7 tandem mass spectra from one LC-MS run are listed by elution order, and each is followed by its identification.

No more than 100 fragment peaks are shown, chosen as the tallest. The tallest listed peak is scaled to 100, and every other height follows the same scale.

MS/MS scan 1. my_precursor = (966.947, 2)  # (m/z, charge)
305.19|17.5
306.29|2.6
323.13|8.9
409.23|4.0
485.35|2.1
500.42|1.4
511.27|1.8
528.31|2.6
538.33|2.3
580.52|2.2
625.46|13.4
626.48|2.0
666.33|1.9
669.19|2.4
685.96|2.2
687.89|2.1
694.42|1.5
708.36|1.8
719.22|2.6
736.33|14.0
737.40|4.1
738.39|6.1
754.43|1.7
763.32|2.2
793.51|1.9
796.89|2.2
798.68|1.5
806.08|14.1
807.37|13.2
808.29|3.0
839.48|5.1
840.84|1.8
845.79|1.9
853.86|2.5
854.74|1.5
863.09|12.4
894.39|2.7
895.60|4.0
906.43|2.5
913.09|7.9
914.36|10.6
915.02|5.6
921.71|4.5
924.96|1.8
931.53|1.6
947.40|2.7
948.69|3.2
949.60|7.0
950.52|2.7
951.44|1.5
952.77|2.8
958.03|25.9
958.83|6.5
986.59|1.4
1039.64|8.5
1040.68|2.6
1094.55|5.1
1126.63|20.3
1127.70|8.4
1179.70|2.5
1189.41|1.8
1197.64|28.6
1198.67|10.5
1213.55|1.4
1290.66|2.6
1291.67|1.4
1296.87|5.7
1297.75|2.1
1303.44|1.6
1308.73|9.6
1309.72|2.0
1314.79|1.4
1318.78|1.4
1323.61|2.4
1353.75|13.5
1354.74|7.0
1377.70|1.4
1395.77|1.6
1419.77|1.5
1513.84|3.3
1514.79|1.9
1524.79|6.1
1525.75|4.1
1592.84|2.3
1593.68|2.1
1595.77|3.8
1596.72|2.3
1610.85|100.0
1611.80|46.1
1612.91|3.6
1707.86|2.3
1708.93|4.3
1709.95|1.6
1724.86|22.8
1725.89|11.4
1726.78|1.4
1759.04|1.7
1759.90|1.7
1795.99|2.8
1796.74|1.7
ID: HANPC(+57.02)GVASAETISEAYR
Confidence: 99%
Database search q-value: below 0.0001
Order not shown by the fragments: A10-E11, Y17-R18
Fragment ions: b3-H2O = 305.19; b3 = 323.13; y3 = 409.23; y4 = 538.33; y5 = 625.46; y5 iso1 = 626.48; b7 = 736.33; b7 iso1 = 737.40; y6 = 738.39; y15++ = 806.08; b8 = 807.37; b8 iso1 = 808.29; y7 = 839.48; y16++ = 863.09; b9 = 894.39; b10-H2O = 947.40; prec-H2O++ = 958.03; y9 = 1039.64; y9 iso1 = 1040.68; b11 = 1094.55; y10 = 1126.63; y10 iso1 = 1127.70; y11-H2O = 1179.70; y11 = 1197.64; y11 iso1 = 1198.67; b13-H2O = 1290.66; y12 = 1296.87; y12 iso1 = 1297.75; b13 = 1308.73; b13 iso1 = 1309.72; y13 = 1353.75; y13 iso1 = 1354.74; b14-H2O = 1377.70; b14 = 1395.77; y14 = 1513.84; y14 iso1 = 1514.79; b15 = 1524.79; b15 iso1 = 1525.75; y15-H2O = 1592.84; y15-H2O iso1 = 1593.68; b16 = 1595.77; b16 iso1 = 1596.72; y15 = 1610.85; y15 iso1 = 1611.80; y16-NH3 = 1707.86; y16 = 1724.86; y16 iso1 = 1725.89; y17 = 1795.99

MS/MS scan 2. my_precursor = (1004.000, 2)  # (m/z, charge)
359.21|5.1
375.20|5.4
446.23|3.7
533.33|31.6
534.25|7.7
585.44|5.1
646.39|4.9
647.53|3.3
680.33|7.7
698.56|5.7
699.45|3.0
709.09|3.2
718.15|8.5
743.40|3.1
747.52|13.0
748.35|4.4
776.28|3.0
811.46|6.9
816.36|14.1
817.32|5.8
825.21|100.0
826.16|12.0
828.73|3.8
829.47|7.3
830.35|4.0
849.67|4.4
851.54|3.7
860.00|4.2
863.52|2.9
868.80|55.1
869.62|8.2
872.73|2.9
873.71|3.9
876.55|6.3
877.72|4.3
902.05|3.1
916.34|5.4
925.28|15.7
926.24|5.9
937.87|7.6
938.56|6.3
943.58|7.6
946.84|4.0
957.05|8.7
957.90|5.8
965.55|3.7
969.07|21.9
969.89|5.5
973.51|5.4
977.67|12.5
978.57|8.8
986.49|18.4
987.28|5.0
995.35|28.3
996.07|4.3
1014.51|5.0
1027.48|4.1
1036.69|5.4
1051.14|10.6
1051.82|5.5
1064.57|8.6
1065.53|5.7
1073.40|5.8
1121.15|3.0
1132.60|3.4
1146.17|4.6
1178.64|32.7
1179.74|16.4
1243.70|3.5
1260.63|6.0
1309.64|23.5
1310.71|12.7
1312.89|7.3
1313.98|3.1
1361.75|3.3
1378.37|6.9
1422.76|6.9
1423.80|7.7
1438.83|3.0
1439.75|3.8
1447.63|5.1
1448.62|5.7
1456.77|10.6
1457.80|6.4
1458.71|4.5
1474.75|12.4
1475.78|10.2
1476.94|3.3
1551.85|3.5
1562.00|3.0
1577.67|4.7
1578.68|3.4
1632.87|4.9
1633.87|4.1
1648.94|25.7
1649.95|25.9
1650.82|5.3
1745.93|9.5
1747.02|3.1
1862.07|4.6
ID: SALSPELMNSTETISALDK
Confidence: 99%
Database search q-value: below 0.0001
Order not shown by the fragments: S1-A2, D18-K19
Fragment ions: b4 = 359.21; y3 = 375.20; y4 = 446.23; y5 = 533.33; y5 iso1 = 534.25; b6 = 585.44; y6 = 646.39; b7-H2O = 680.33; b7 = 698.56; b7 iso1 = 699.45; y7 = 747.52; y7 iso1 = 748.35; b8-H2O = 811.46; y15++ = 825.21; b8 = 829.47; b8 iso1 = 830.35; y16++ = 868.80; y8 = 876.55; y8 iso1 = 877.72; y17++ = 925.28; b9 = 943.58; y9 = 977.67; y9 iso1 = 978.57; prec-H2O++ = 995.35; y10 = 1064.57; y10 iso1 = 1065.53; y11 = 1178.64; y11 iso1 = 1179.74; b12 = 1260.63; y12 = 1309.64; y12 iso1 = 1310.71; b13 = 1361.75; y13 = 1422.76; y13 iso1 = 1423.80; b14-H2O = 1456.77; b14 = 1474.75; b14 iso1 = 1475.78; y14 = 1551.85; b16 = 1632.87; b16 iso1 = 1633.87; y15 = 1648.94; y15 iso1 = 1649.95; b17 = 1745.93; b17 iso1 = 1747.02

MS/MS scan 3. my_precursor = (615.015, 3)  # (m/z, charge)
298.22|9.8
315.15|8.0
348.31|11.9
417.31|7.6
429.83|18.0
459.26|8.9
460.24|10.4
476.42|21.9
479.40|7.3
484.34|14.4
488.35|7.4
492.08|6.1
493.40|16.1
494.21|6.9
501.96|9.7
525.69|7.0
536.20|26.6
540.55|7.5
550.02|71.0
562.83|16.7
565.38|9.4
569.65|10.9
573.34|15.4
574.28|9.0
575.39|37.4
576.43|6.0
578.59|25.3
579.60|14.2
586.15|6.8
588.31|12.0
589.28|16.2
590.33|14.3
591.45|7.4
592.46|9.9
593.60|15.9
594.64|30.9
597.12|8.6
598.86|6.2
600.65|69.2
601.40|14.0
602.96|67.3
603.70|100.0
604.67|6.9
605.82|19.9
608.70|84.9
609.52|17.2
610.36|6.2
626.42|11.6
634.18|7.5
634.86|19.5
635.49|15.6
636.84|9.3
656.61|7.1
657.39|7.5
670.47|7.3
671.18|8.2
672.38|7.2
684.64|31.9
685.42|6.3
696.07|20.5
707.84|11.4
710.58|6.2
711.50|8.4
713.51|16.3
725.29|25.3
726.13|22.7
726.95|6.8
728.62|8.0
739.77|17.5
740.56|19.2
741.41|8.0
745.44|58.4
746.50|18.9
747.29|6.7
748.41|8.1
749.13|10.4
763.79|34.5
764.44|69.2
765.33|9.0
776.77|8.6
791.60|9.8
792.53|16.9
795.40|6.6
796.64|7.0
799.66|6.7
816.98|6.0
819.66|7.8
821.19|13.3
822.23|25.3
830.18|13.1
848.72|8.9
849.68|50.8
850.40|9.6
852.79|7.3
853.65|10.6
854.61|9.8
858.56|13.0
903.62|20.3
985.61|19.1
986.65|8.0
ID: SPIFKPSDILGLVQSNK
Confidence: 99%
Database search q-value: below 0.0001
Order not shown by the fragments: S1-P2, F4-K5, P6-I9, G11-L12, S15-K17
Fragment ions: b3 = 298.22; y3 = 348.31; y8++ = 429.83; y4 = 476.42; b9++ = 493.40; b10++ = 550.02; b5 = 573.34; y5 = 575.39; y5 iso1 = 576.43; b11++ or y11-H2O++ = 578.59; b12++ = 634.86; b13++ = 684.64; y7 = 745.44; y7 iso1 = 746.50; b14++ = 748.41; y15++ = 830.18; y8 = 858.56; b9 = 985.61; b9 iso1 = 986.65

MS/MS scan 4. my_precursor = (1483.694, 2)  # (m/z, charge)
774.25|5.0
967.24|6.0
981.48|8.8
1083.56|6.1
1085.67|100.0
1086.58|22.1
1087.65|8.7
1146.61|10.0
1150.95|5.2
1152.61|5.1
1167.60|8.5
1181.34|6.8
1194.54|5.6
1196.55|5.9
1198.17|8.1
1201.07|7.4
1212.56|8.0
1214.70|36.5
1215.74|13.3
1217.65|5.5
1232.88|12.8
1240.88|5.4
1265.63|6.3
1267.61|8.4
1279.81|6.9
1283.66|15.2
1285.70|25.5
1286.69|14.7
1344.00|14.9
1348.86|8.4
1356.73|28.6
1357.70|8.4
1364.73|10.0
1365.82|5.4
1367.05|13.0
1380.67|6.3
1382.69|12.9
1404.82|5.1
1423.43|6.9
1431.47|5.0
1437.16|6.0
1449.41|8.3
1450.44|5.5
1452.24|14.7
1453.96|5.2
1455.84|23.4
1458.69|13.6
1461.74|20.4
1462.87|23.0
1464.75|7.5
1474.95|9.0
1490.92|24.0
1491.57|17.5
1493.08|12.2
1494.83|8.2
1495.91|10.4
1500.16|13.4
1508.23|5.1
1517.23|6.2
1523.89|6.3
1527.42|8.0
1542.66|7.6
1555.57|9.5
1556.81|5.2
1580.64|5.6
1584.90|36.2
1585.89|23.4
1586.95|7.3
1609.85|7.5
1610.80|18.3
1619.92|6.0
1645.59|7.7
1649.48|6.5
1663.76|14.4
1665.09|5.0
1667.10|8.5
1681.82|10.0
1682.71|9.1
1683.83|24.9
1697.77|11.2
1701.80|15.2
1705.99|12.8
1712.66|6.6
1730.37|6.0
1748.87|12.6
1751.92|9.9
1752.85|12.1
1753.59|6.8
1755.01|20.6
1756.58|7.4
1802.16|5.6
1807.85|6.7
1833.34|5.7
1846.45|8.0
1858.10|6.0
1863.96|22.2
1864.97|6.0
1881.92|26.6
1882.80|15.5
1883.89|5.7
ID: SASAYETEELMAVEVAAEPAAENSPMLR
Confidence: 90%
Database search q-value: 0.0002
Order not shown by the fragments: S1-A2, S3-M11, P19-R28
Fragment ions: y10 = 1085.67; y10 iso1 = 1086.58; b11-H2O = 1194.54; b11 = 1212.56; y11 = 1214.70; y11 iso1 = 1215.74; b12-H2O = 1265.63; b12 = 1283.66; y12 = 1285.70; y12 iso1 = 1286.69; y13 = 1356.73; y13 iso1 = 1357.70; b13-H2O = 1364.73; b13-H2O iso1 = 1365.82; b13 = 1382.69; y26++ = 1404.82; y14 = 1455.84; prec-H2O++ = 1474.95; y15 = 1584.90; y15 iso1 = 1585.89; b15 = 1610.80; b16-H2O = 1663.76; b16 = 1681.82; b16 iso1 = 1682.71; y16 = 1683.83; b17 = 1752.85; y17 = 1755.01; b18-H2O = 1863.96; b18-H2O iso1 = 1864.97; b18 = 1881.92; b18 iso1 = 1882.80

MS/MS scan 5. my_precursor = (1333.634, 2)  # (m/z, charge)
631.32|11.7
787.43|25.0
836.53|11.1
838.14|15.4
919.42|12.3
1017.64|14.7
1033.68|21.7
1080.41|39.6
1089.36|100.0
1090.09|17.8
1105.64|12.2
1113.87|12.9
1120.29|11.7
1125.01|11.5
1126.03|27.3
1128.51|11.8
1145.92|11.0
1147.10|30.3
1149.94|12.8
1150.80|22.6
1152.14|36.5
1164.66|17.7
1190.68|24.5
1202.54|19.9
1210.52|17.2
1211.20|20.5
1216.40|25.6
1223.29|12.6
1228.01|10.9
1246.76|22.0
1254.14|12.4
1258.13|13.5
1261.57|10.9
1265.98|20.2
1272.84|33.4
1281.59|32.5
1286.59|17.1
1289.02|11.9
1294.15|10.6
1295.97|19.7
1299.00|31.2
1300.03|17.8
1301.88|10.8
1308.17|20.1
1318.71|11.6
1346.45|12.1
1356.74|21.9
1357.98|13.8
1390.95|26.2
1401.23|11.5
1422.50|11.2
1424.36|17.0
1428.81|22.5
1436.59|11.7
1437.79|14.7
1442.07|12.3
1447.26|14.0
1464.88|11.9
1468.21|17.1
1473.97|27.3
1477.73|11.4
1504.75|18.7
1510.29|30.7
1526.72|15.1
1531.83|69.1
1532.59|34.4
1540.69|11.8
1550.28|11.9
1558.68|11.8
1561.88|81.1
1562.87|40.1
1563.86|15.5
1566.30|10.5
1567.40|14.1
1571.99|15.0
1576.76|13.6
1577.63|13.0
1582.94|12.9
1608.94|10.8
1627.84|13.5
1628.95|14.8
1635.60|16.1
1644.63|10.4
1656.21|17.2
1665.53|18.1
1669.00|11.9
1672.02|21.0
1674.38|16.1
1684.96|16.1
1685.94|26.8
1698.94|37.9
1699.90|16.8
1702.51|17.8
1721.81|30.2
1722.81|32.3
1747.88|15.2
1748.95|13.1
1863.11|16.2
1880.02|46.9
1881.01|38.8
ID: VFQDPSLGTC(+57.02)PSMTILENMALADR
Confidence: 90%
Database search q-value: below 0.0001
Order not shown by the fragments: V1-D4, P5-L7, G8-T9, S12-M13, T14-L16, E17-R24
Fragment ions: b7 = 787.43; y8 = 919.42; y20++ = 1089.36; b10 = 1105.64; b11 = 1202.54; y11 = 1246.76; y13 = 1464.88; b14-NH3 = 1504.75; y14 = 1561.88; y14 iso1 = 1562.87; y15 = 1721.81; y15 iso1 = 1722.81; b16 = 1747.88; b16 iso1 = 1748.95; y17 = 1880.02; y17 iso1 = 1881.01

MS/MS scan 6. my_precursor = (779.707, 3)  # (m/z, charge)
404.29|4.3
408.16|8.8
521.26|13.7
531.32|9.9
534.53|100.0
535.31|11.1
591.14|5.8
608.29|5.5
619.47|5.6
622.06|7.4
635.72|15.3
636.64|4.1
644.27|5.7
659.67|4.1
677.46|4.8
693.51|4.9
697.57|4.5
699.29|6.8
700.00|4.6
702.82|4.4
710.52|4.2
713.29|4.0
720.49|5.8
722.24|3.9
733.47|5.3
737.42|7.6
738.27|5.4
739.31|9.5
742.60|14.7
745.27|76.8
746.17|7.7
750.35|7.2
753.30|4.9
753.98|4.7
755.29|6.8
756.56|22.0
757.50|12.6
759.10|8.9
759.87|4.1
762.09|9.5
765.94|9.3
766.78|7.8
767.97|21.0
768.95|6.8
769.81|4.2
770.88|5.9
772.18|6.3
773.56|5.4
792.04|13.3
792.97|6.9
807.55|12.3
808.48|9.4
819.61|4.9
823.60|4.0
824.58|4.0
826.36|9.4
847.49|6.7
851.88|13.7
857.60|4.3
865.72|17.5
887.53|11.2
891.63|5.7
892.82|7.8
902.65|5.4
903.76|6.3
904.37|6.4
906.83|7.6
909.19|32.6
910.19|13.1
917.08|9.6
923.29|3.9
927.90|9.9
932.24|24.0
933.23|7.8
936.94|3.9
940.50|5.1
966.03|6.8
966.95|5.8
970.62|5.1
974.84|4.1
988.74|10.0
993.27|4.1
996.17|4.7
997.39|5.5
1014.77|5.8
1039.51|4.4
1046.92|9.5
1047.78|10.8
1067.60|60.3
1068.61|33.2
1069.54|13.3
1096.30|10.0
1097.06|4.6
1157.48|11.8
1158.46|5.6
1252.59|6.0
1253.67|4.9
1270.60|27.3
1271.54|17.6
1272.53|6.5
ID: DEYISFANC(+57.02)GLPYYIGDVIK
Confidence: 99%
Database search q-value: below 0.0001
Order not shown by the fragments: D1-E2, Y14-I15, G16-I19
Fragment ions: b3 = 408.16; b4 = 521.26; y5 = 531.32; y9++ = 534.53; b5 = 608.29; y11++ = 619.47; b11++ = 635.72; b6 = 755.29; y13++ = 756.56; b13++ = 765.94; y14++ = 792.04; y7 = 807.55; b7 = 826.36; y15++ = 865.72; y16++ = 909.19; b8 = 940.50; y8 = 970.62; y18++ = 1046.92; y9 = 1067.60; y9 iso1 = 1068.61; b19++ = 1096.30; b10 = 1157.48; b10 iso1 = 1158.46; b11-H2O = 1252.59; b11-H2O iso1 = 1253.67; b11 = 1270.60; b11 iso1 = 1271.54

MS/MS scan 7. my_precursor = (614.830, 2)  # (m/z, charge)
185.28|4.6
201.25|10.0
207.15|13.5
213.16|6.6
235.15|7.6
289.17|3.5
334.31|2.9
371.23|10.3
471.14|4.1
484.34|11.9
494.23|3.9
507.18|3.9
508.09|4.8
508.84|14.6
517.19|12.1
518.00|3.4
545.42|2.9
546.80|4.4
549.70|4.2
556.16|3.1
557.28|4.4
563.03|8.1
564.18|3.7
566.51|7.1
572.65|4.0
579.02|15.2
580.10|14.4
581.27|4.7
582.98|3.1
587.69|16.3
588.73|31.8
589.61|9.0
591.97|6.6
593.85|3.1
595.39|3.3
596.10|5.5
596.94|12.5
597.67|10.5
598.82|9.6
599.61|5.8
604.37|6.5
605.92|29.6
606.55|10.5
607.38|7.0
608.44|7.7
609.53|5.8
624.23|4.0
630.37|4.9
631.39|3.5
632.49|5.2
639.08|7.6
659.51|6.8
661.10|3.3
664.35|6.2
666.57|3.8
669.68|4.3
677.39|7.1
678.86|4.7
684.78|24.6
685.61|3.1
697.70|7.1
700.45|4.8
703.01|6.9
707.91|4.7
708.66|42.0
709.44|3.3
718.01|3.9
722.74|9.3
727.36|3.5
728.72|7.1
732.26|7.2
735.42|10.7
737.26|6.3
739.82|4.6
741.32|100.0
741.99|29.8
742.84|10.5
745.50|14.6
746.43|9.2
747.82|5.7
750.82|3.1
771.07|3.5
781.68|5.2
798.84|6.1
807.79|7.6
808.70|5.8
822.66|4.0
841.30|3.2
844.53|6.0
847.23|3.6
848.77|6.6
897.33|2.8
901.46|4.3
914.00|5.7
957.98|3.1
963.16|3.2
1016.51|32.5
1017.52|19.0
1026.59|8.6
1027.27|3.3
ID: VIDGVDLDNIR
Confidence: 99%
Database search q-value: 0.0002
Order not shown by the fragments: V1-I2, D8-R11
Fragment ions: b2 = 213.16; b5 = 484.34; y9++ = 508.84; y4 = 517.19; y4 iso1 = 518.00; prec-H2O++ = 605.92; y5 = 630.37; y6-H2O = 727.36; y6 = 745.50; y6 iso1 = 746.43; y7 = 844.53; y8 = 901.46; y9 = 1016.51; y9 iso1 = 1017.52; a10 = 1026.59

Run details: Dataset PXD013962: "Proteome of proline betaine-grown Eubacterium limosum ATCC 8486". Sample: Eubacterium limosum. Conditions of this sample: strain: ATCC 8486; material: cells; medium: defined medium with 50 mM proline betaine; treatment: growth substrate proline betaine. Digestion was done with trypsin. Analysis was carried out on Orbitrap Fusion. Fragments were measured at unit resolution, so match them within 0.5 m/z.